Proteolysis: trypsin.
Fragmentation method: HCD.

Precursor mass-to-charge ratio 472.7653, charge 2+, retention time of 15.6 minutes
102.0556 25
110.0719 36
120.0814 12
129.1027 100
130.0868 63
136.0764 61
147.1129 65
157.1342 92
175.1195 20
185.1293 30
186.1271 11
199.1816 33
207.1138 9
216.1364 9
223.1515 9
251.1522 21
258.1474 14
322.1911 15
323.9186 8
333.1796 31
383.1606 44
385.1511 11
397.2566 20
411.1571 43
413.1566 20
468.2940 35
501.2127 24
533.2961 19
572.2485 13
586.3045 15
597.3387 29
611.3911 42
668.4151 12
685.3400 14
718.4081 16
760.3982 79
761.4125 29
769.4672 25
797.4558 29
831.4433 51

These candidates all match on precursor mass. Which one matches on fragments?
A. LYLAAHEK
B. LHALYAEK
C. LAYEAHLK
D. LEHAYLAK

Best fit: C

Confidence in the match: 99%
Assignments:
y1+: 147.11
y3+: 397.26
y4+: 468.29
y5+: 597.34
y6+: 760.40
y7+: 831.44
b2+: 185.13
b6+: 685.34
y1-H2O+: 129.10
y1-NH3+: 130.09
a2+: 157.13
internal HL: 251.15
internal AHL: 322.19
internal YEAH: 501.21
imm E: 102.06
imm H: 110.07
imm Y: 136.08